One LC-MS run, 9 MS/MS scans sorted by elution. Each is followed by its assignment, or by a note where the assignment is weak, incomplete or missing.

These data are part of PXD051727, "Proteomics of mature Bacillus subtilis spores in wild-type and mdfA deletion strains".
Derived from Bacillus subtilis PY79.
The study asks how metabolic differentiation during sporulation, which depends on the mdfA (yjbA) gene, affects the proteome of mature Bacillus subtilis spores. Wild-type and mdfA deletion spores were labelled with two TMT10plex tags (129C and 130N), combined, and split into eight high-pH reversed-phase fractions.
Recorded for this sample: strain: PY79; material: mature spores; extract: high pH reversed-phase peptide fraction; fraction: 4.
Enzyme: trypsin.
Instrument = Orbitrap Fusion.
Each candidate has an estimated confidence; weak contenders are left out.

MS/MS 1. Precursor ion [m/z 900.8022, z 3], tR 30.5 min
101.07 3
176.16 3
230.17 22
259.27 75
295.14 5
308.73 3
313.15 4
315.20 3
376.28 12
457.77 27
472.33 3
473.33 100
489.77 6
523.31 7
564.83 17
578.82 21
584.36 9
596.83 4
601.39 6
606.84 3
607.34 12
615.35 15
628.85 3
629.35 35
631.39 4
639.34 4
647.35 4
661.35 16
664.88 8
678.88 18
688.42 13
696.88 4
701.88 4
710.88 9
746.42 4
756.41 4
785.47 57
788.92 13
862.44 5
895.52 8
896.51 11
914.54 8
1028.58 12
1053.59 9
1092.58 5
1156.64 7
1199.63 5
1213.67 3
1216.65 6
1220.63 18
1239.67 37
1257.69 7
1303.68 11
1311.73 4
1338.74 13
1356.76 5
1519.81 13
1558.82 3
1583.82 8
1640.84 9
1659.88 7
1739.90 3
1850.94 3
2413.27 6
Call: no peptide assigned
Neutral mass: 2699.385 Da

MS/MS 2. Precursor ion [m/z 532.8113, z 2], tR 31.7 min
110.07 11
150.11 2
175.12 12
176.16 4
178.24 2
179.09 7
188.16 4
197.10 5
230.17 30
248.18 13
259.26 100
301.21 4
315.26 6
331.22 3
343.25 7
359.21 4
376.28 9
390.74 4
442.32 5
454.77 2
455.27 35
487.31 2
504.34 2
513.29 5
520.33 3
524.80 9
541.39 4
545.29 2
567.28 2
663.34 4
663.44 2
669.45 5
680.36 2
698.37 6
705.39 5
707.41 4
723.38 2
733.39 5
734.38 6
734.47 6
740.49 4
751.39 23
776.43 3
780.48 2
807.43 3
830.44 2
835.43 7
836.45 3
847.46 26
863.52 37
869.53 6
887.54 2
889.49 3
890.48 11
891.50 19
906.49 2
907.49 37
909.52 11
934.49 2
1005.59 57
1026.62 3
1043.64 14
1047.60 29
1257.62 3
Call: unidentified
Neutral mass: 1063.608 Da

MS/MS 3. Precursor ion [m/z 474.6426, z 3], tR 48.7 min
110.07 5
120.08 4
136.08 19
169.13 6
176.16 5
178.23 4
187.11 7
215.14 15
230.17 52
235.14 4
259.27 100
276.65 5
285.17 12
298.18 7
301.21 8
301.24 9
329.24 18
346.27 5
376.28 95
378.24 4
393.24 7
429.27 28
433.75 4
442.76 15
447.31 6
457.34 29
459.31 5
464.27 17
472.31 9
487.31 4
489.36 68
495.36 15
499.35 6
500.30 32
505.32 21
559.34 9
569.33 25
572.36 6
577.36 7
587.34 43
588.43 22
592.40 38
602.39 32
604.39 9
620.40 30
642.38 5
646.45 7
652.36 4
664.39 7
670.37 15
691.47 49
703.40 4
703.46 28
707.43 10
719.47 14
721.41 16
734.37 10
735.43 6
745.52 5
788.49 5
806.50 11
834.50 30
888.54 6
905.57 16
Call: not identified
Neutral mass: 1420.906 Da

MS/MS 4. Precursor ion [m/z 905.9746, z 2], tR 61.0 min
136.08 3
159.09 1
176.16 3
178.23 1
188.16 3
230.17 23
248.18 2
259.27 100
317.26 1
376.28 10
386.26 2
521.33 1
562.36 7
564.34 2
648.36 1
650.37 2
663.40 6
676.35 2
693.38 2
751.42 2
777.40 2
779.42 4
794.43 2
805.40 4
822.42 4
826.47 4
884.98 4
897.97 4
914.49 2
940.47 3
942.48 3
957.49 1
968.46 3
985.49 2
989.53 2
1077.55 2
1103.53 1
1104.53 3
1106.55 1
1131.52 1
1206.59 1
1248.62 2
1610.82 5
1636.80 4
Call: not identified
Neutral mass: 1809.935 Da

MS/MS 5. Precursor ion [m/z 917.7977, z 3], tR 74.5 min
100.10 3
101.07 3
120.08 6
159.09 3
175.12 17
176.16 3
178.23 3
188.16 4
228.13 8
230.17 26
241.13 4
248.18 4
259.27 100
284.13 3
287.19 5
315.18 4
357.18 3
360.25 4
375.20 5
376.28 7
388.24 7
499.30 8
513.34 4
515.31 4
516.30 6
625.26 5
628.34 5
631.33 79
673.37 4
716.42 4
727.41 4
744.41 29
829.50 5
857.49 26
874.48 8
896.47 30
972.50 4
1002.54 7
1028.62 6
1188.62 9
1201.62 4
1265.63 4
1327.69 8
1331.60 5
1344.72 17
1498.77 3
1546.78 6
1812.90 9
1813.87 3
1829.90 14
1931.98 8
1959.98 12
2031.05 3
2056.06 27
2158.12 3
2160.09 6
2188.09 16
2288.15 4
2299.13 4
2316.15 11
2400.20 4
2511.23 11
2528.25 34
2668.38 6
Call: none found
Neutral mass: 2750.371 Da

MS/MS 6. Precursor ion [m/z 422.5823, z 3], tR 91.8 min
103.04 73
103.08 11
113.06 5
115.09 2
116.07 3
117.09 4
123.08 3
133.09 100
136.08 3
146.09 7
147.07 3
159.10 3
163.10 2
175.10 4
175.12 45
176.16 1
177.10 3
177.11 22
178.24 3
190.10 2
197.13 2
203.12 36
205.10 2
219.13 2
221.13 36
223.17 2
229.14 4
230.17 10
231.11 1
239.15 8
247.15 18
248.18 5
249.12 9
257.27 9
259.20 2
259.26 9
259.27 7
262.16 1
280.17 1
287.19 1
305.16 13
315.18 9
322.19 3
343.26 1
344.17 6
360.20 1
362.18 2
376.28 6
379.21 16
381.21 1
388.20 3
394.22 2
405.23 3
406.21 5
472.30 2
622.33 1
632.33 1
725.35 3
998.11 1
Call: unidentified
Neutral mass: 1264.725 Da

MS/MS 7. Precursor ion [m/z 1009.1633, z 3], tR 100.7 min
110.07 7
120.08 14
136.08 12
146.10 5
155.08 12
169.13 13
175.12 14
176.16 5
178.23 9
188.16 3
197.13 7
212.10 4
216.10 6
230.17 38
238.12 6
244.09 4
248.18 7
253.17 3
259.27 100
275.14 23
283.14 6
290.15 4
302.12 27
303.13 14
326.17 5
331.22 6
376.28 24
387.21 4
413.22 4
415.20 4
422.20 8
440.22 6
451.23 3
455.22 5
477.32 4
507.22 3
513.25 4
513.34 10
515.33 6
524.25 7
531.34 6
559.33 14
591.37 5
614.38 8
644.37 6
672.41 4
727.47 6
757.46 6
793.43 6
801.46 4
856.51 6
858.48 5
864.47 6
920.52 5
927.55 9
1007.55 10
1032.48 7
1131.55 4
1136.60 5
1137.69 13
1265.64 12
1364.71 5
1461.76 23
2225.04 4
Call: unidentified
Neutral mass: 3024.468 Da

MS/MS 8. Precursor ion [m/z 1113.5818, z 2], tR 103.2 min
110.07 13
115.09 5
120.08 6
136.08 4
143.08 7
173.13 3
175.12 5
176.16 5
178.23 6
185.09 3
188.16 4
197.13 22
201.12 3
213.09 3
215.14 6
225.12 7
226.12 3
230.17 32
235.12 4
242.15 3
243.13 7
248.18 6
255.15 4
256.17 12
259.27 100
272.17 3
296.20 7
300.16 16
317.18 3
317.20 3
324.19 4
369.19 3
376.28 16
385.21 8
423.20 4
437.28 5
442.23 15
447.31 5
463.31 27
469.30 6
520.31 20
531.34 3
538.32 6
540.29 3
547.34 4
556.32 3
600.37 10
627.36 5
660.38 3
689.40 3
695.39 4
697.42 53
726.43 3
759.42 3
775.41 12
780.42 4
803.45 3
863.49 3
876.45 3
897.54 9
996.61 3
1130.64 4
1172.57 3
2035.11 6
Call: unidentified
Neutral mass: 2225.149 Da

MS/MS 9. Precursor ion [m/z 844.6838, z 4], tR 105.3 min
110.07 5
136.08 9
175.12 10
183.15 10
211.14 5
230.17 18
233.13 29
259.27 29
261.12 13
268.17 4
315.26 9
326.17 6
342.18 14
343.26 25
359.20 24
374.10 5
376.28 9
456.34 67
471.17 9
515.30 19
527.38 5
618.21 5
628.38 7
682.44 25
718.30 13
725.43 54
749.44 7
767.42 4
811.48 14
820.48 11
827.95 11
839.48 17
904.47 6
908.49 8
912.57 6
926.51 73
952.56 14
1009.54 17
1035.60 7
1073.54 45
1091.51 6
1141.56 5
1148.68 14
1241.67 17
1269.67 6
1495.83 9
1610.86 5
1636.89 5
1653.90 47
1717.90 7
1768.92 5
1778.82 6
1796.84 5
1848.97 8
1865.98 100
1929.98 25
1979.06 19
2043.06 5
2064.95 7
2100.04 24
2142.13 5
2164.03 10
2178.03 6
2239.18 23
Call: unknown
Neutral mass: 3374.706 Da